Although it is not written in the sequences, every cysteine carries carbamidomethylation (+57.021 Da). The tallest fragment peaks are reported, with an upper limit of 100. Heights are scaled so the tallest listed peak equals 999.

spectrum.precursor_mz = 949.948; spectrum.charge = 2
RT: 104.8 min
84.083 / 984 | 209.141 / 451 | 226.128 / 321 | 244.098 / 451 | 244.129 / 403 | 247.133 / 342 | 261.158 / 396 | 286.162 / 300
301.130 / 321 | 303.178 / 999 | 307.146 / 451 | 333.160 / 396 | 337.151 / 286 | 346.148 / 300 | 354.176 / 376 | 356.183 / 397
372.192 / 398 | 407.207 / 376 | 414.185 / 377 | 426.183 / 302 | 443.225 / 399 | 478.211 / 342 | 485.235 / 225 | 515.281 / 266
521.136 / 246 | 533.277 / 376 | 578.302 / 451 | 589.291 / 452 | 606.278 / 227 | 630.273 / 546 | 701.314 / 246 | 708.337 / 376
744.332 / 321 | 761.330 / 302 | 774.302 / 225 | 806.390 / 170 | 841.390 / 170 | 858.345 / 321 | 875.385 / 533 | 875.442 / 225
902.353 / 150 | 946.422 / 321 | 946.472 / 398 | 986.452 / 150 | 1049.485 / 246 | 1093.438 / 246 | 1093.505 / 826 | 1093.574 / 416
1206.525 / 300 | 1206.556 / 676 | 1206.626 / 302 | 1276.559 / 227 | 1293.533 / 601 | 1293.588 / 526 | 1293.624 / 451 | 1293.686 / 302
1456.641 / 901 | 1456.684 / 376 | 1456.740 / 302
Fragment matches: 303.178 y2; 1093.505 y9; 630.273 y5-NH3; 875.385 y7; 1293.624 y11; 244.129 b2; 443.225 b4; 372.192 b3; 354.176 b3-H2O; 533.277 y4; 1456.684 y12; 744.332 y6-NH3; 946.422 y8; 606.278 b5; 806.390 b7
Putative peptide: KDQAYSLFANNNTEQR (prob. 0.99)
Modified residues: none
Elemental formula: C80H123N25O29
Protein match: Lon protease (lon, P55995)
Location: 175-190
Organism: Helicobacter pylori
Precursor neutral mass: 1897.881 Da

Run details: Recorded for this sample: organism: Helicobacter pylori. Digestion of the proteins employed trypsin.